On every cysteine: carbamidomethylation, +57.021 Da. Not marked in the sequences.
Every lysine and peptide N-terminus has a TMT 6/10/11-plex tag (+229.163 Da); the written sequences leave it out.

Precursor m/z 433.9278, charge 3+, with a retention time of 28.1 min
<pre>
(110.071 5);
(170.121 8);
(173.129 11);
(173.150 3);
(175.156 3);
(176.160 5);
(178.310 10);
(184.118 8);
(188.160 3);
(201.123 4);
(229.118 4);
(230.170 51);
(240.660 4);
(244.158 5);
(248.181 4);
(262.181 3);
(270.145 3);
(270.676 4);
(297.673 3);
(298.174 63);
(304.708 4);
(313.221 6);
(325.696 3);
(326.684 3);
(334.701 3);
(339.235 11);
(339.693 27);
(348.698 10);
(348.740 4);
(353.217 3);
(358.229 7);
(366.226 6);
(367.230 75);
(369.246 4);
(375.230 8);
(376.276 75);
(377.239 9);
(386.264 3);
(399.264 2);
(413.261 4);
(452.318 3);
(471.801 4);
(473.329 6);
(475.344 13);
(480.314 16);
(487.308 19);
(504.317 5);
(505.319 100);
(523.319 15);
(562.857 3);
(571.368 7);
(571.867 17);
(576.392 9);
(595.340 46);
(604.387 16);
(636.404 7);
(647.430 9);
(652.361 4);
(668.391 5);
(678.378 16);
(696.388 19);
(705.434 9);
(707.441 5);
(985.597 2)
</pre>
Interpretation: HLDTVEK, probability 0.99
Monoisotopic mass: 1298.7600 Da
Matched intensity: 73%
Bond coverage: 6 of 6
Order taken from the database: none
Labelled peaks: Imm-H at 110.071, int(TV-CO) at 173.129, b1(2+) at 184.118, int(TV) at 201.123, int(LD) at 229.118, cleaved tag at 230.170, b2(2+) at 240.660, y2-H2O(2+) at 244.158, b3(2+) at 298.174, a1 at 339.235, b4-H2O(2+) at 339.693, b4(2+) at 348.698, y4(2+) at 353.217, b1 at 367.230, y1 at 376.276, a2 at 452.318, b2 at 480.314, y2-H2O at 487.308, y2 at 505.319, b3 at 595.340, y3 at 604.387, a4 at 668.391, b4-H2O at 678.378, b4 at 696.388, y4 at 705.434

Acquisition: Species: Arabidopsis thaliana. Conditions of this sample: strain: Col-4; material: seedlings; genotype: wild type; medium: half-strength Murashige and Skoog, 1% sucrose, agar; fraction: 5. Proteolysis was carried out with trypsin. Recorded with HCD fragmentation (instrument: Orbitrap Fusion Lumos).